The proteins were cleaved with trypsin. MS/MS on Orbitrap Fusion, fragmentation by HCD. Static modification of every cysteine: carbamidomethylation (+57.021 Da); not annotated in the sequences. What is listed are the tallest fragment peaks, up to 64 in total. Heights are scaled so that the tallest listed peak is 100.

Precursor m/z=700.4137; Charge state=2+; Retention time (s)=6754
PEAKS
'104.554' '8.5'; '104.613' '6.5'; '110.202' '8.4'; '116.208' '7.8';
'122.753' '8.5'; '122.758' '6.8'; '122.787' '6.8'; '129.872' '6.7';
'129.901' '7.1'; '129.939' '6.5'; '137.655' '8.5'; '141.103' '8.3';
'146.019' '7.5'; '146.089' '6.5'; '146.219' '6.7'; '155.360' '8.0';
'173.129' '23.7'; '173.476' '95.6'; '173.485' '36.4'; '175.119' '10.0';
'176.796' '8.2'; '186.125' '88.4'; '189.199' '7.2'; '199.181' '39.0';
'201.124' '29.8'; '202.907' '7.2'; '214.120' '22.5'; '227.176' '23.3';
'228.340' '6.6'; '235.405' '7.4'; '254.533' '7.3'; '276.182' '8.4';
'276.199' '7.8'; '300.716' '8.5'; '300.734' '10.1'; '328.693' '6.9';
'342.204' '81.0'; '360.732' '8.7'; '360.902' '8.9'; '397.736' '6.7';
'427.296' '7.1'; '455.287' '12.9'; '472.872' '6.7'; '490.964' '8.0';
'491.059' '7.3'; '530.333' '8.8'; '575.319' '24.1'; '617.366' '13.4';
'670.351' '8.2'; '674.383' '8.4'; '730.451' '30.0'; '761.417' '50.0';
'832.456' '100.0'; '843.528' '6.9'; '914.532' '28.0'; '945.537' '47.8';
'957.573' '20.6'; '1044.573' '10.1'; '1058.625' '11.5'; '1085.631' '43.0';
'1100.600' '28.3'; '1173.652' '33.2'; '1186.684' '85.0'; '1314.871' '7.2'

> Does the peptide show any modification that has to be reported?
No.

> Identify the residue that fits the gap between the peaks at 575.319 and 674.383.
Subtraction gives 99.064, which matches the residue mass of valine (V) (99.068).

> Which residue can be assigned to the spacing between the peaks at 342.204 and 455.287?
Between the peaks lies a gap of 113.083, matching leucine or isoleucine (L/I), for which the residue mass is 113.084.

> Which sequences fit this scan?
LLDLLASVVETAR
Confidence: near certain

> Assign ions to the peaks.
832.46,y8
342.20,b3
761.42,y7
945.54,y9
199.18,a2
1173.65,y11
575.32,y5
227.18,b2
455.29,b4
1058.63,y10
175.12,y1
674.38,y6
427.30,a4
328.69,y6-H2O²⁺

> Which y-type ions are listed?
y1, y5, y6, y7, y8, y9, y10 and y11.

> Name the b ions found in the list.
b2, b3 and b4.